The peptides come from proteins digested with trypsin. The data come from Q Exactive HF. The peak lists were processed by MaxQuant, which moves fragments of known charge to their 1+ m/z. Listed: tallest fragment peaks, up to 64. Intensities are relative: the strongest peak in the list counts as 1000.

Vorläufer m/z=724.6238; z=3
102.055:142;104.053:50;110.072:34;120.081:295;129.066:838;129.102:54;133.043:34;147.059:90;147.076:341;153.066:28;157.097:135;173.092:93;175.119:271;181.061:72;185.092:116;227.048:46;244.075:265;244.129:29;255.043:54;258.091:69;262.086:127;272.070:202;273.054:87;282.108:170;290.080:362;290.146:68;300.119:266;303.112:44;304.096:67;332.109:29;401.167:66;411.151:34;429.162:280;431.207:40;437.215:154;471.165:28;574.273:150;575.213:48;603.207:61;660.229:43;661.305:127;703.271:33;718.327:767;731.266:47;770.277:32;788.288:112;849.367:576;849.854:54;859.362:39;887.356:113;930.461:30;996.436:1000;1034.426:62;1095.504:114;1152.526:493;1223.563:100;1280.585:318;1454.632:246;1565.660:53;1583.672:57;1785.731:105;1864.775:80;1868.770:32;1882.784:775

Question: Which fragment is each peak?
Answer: a1 = 102.06 | immonium M = 104.05 | immonium H = 110.07 | immonium F = 120.08 | int. GA = 129.07 | int. GV-CO = 129.10 | immonium C(cam) = 133.04 | int. GV = 157.10 | y1 = 175.12 | int. PS = 185.09 | int. C[Carbamidomethyl]P = 258.09 | a2 = 262.09 | b2-H2O = 272.07 | int. PSD-H2O = 282.11 | b2 = 290.08 | y2 = 290.15 | int. PSD = 300.12 | int. C[Propionamide]GA = 303.11 | int. EC[Propionamide] = 304.10 | int. SDE = 332.11 | int. PSDE = 429.16 | y3 = 437.22 | y4 = 574.27 | int. PSDEC[Propionamide] = 603.21 | int. PSDEC[Propionamide]G = 660.23 | y5 = 661.31 | y6 = 718.33 | y7 = 849.37 | y15++ = 849.85 | y8 = 996.44 | y9 = 1095.50 | y10 = 1152.53 | y11 = 1223.56 | y12 = 1280.59 | y13 = 1454.63 | y14-H2O = 1565.66 | y14 = 1583.67 | y16 = 1785.73 | y17-H2O = 1864.78 | y17 = 1882.78

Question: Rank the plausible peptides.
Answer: EC[Carbamidomethyl]PSDEC[Propionamide]GAGVFMGSHFDR
Match confidence: high
Competing matches: none

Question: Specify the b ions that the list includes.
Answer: b2.